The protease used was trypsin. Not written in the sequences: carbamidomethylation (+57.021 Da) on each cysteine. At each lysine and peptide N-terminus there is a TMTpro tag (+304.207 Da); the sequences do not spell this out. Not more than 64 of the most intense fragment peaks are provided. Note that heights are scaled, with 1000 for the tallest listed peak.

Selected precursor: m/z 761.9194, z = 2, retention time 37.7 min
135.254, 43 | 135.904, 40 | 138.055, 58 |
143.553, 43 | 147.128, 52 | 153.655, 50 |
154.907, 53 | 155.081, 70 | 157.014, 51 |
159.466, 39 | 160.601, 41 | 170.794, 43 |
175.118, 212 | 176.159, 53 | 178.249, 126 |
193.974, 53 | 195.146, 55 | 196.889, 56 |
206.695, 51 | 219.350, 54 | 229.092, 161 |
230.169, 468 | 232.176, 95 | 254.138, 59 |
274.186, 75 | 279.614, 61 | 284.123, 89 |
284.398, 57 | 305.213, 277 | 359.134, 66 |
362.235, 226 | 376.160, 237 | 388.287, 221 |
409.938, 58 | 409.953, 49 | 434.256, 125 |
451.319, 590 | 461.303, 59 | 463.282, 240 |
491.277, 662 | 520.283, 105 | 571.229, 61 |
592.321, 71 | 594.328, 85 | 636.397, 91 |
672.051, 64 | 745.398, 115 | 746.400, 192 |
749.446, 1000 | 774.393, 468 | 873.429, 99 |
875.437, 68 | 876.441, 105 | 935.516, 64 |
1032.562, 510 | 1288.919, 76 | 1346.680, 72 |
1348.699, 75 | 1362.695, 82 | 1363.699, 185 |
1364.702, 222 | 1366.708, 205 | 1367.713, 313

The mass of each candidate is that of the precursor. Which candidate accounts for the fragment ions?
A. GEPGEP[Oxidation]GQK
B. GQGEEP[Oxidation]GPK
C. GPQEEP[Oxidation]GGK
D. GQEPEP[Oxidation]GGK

A.

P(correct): 90%
Interpreted peaks: 155.081 is internal-PG, 284.123 is internal-EPG, 305.213 is whole tag, 362.235 is b1, 451.319 is y1, 463.282 is a2, 491.277 is b2, 636.397 is y3, 746.400 is a5, 749.446 is y4, 774.393 is b5, 935.516 is y6, 1032.562 is y7